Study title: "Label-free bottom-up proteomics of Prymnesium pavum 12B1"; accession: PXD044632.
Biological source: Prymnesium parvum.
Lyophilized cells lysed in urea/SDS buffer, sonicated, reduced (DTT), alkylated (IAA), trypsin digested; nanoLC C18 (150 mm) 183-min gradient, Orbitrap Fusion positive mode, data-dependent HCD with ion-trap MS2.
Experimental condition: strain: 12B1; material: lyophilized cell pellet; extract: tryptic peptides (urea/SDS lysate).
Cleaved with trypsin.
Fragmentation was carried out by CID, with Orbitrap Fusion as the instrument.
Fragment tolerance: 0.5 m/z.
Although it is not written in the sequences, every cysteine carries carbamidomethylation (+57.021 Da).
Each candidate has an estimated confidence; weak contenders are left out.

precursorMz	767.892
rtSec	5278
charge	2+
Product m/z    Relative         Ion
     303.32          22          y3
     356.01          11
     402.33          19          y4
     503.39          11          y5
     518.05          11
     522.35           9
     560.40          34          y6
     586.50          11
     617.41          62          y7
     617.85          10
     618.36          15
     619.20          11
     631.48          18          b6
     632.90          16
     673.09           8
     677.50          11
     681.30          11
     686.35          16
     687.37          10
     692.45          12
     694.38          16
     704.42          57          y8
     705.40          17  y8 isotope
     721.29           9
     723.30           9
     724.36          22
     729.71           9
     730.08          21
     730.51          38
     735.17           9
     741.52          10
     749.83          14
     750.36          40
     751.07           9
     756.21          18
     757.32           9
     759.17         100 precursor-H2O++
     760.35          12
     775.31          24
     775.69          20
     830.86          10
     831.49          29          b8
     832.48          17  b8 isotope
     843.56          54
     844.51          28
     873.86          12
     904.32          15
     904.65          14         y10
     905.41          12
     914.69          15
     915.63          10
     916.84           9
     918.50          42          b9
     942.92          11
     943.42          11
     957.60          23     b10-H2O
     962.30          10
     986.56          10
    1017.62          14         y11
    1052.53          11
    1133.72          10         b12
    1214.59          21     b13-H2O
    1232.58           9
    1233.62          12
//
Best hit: AIFDALEASGGTVGAR (confidence 0.99)
Calculated monoisotopic mass: 1533.7787 Da | Share of listed intensity explained: 43% | Backbone bonds with an ion: 8 of 15 | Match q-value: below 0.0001 | Order not shown by the fragments: A1-A5, E7-A8, G14-R16